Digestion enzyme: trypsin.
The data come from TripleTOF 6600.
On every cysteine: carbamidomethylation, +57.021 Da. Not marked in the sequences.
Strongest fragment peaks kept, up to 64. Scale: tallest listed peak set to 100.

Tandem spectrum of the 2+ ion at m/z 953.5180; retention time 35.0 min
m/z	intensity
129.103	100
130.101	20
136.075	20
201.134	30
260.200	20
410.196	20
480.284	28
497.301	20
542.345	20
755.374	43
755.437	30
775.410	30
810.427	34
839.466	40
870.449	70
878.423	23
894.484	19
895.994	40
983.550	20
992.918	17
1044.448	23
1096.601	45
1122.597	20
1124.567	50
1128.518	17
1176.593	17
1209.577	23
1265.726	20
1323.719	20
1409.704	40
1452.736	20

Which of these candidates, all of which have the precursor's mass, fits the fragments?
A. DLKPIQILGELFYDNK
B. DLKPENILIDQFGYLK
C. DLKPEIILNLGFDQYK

Answer: B

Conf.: secure
Peak annotations:
y1-H2O: 129.10
y7: 870.45
y9: 1096.60
y15^2+: 895.99
y14^2+: 839.47
b12-NH3: 1409.70
b7: 810.43
y6: 755.44
y13^2+: 775.41
y4: 480.28
Imm-Y: 136.08
y2: 260.20
y8: 983.55
y11: 1323.72
y12: 1452.74